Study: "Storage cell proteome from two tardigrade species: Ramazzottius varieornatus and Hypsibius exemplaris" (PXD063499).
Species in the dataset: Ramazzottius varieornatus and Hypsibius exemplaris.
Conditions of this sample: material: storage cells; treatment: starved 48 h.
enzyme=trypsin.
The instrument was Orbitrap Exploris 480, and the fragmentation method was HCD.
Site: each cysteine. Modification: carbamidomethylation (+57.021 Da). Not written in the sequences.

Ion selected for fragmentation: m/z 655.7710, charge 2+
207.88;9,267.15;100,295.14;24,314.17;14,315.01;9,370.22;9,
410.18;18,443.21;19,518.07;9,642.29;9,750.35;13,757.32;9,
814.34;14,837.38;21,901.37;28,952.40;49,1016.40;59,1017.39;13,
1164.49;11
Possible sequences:
  FFDSGDYNM[Oxidation]AK, probability 0.99
Formula: C58H79N13O20S
Calculated mass: 1309.5285 Da
Error: -0.8 ppm
Backbone bonds with an ion: 5 of 10
Neutral mass: 1309.527 Da
Residues whose order the peaks leave open: Y7-K11
Fragment assignments: 642.29 y5 | 757.32 y6 | 814.34 y7 | 901.37 y8 | 1016.40 y9 | 295.14 b2 | 410.18 b3 | 837.38 y8-CH4SO | 952.40 y9-CH4SO | 267.15 a2